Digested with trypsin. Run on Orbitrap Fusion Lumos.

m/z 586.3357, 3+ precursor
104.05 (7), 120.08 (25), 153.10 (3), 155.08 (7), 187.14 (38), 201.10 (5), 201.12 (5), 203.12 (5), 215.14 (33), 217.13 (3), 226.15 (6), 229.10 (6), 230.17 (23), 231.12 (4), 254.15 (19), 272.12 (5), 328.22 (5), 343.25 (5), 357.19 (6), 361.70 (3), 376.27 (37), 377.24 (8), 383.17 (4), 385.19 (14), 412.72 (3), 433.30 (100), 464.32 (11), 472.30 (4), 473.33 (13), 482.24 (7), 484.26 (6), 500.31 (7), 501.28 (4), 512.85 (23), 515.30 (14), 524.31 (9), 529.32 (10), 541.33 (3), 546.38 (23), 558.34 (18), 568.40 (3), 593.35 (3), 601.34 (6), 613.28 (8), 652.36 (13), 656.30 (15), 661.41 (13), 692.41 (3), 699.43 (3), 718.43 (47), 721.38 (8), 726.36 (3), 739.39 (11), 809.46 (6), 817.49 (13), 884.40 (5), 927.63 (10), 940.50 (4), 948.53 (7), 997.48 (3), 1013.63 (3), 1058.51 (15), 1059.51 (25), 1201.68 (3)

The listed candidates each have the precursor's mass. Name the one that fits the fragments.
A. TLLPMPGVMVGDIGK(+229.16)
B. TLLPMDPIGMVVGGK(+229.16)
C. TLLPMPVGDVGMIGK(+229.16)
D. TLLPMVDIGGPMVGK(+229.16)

Result: A, TLLPMPGVMVGDIGK(+229.16).

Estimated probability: 0.99
Peak labels:
376.27,y1+
433.30,y2+
546.38,y3+
661.41,y4+
718.43,y5+
817.49,y6+
948.53,y7+
524.31,y8++
1201.68,y10+
601.34,y10++
215.14,b2+
328.22,b3+
809.46,b8+
940.50,b9+
515.30,y8-H2O++
187.14,a2+
155.08,internal-PG
201.10,internal-PM-CO
203.12,internal-VM-CO
229.10,internal-PM
231.12,internal-VM
254.15,internal-PGV
272.12,internal-VGD
383.17,internal-PMPG
385.19,internal-MPGV
482.24,internal-PMPGV
484.26,internal-PGVMV
613.28,internal-PMPGVM
104.05,imm(M)
230.17,intact tag